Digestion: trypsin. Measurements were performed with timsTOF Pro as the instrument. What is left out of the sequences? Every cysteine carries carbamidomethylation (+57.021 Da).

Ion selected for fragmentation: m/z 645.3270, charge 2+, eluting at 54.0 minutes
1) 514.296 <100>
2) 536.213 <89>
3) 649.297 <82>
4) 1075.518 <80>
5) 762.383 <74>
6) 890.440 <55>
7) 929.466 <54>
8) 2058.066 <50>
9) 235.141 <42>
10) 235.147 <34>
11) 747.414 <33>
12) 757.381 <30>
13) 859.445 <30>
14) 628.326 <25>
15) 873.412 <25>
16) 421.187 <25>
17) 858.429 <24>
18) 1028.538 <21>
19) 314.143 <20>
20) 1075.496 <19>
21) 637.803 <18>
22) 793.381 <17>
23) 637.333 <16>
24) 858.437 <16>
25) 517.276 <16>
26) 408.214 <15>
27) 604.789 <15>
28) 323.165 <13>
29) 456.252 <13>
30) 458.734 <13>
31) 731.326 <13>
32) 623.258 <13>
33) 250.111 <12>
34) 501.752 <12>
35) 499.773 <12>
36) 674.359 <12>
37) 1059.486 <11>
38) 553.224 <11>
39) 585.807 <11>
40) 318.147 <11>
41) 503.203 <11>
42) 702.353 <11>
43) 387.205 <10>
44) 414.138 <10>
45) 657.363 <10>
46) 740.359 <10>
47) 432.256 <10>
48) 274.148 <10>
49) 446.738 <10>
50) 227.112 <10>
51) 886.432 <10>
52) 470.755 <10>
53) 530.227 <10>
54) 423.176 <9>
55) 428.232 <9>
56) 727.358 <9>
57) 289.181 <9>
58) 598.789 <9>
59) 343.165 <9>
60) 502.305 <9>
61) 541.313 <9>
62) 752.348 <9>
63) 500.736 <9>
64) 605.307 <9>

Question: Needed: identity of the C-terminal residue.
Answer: K = lysine.

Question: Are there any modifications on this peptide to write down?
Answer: No, there is none to report.

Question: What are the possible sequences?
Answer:
1. TLGQQLIDNCK - 99%

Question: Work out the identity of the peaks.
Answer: 314.143 (internal-GQQ), 421.187 (y3), 536.213 (y4), 585.807 (y10-18^2+), 649.297 (y5), 762.383 (y6), 873.412 (y7-17), 890.440 (y7), 1075.518 (y9)

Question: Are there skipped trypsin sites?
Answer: None were missed.

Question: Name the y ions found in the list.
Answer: y3, y4, y5, y6, y7 and y9.